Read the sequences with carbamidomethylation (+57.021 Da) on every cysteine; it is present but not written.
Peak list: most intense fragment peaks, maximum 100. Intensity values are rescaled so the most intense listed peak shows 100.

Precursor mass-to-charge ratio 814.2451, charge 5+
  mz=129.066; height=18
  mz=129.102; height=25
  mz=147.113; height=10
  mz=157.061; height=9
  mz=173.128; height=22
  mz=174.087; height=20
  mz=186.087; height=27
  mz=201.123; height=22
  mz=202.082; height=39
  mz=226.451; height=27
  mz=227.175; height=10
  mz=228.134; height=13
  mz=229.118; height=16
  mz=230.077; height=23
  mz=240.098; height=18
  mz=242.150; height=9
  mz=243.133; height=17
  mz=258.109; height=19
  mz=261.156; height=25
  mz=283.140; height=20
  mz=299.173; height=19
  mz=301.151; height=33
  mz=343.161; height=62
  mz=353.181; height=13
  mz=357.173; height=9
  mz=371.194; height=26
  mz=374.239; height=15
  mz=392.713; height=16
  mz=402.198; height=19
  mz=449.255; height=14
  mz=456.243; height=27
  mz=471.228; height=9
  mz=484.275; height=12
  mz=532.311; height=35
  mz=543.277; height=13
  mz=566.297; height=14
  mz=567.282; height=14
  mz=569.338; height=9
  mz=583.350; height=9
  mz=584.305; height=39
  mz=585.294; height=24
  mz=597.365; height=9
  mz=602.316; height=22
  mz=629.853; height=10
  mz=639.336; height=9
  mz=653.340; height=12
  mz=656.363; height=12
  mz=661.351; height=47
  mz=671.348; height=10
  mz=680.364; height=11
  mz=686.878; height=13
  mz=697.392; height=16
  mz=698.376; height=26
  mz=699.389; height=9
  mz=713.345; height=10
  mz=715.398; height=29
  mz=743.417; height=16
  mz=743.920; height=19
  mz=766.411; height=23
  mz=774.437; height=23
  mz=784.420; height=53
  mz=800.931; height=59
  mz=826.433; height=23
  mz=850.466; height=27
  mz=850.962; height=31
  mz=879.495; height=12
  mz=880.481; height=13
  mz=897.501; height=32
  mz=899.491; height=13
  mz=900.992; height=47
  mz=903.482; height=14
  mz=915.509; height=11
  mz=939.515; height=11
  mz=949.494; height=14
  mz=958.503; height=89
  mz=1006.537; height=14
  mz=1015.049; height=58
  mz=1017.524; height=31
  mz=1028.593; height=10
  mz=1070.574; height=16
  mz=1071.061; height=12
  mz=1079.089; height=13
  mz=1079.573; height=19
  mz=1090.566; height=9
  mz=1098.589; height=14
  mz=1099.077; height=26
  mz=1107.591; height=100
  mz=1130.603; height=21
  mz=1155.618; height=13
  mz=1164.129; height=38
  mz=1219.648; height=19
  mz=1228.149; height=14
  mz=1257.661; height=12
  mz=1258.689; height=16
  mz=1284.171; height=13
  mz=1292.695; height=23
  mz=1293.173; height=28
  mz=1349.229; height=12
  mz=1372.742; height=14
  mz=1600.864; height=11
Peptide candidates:
  NSVTSLLSIINDLLEQLGQLDTVDLNKLNEIEGTLNK (prob. 90%)
Modifications: none | Chemical formula: C176H300N46O63 | Theoretical neutral mass: 4066.1685 Da | Precursor mass error: +5.1 ppm | Bonds covered: 31 of 36 | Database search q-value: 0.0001 | From protein: Laminin subunit gamma-1 (LAMC1, P11047) | Residues: 1508-1544 | Taxon: Homo sapiens | Residues whose order the peaks leave open: N1-S2, S5-L6, S8-I9, N11-D12, G33-T34
Peak annotations:
mz,ion
147.113,y1
261.156,y2
374.239,y3
532.311,y5
661.351,y6
774.437,y7
903.482,y8
1017.524,y9
1130.603,y10
1258.689,y11
629.853,y11++
1372.742,y12
686.878,y12++
743.417,y13++
1600.864,y14
800.931,y14++
850.466,y15++
900.992,y16++
958.503,y17++
639.336,y17+++
1015.049,y18++
1079.089,y19++
1107.591,y20++
1164.129,y21++
1228.149,y22++
1292.695,y23++
1349.229,y24++
202.082,b2
301.151,b3
402.198,b4
602.316,b6
715.398,b7
915.509,b9
1028.593,b10
1257.661,b12
129.102,y1-H2O
949.494,y17-H2O++
1006.537,y18-NH3++
1070.574,y19-NH3++
1098.589,y20-H2O++
1099.077,y20-NH3++
1155.618,y21-NH3++
1219.648,y22-NH3++
1284.171,y23-NH3++
283.140,b3-H2O
584.305,b6-H2O
585.294,b6-NH3
697.392,b7-H2O
698.376,b7-NH3
784.420,b8-H2O
897.501,b9-H2O
174.087,a2
173.128,int(VT-CO)
186.087,int(GQ)
201.123,int(VT)
227.175,int(LL)
228.134,int(IN)
229.118,int(DL)
230.077,int(ND)
240.098,int(EQ-H2O)
242.150,int(QL)
243.133,int(LE)
258.109,int(EQ)
299.173,int(QLG)
343.161,int(IND)
353.181,int(LEQ-H2O)
371.194,int(LEQ)
456.243,int(IIND)
484.275,int(LLEQ)
743.920,y13++ isotope
850.962,y15++ isotope

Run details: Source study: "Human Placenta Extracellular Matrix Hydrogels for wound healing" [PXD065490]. Sample source (organism): Homo sapiens. Digestion: trypsin. Data were collected on Orbitrap Exploris 480.